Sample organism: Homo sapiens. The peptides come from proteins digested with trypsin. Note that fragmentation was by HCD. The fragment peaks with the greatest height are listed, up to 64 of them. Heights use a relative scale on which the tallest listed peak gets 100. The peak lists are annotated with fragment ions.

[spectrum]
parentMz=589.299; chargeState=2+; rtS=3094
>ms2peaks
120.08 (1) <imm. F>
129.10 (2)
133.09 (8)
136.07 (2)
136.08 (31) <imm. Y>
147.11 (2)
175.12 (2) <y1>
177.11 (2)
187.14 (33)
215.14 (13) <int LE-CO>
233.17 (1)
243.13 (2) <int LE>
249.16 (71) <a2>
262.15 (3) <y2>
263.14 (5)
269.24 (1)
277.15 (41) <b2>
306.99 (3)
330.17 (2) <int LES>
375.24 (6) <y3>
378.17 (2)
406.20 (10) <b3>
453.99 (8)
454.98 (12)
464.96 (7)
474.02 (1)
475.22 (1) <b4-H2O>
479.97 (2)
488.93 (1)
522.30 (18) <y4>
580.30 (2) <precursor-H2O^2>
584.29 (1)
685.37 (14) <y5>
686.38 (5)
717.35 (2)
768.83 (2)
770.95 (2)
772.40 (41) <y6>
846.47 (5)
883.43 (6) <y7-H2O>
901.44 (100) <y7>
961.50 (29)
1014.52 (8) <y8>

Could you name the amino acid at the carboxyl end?
R, that is, arginine.

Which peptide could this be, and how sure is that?
#1 YLESYFLSR, almost certain, 99%

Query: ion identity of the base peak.
The ion at m/z 901.44 is y7, corresponding to the last 7 residues (ESYFLSR), charge 1+.

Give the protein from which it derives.
Protein broad-minded (TBC1D32, Q96NH3), residues 259 to 267.

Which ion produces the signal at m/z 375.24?
m/z 375.24 = y3; the last 3 residues (LSR), charge 1+.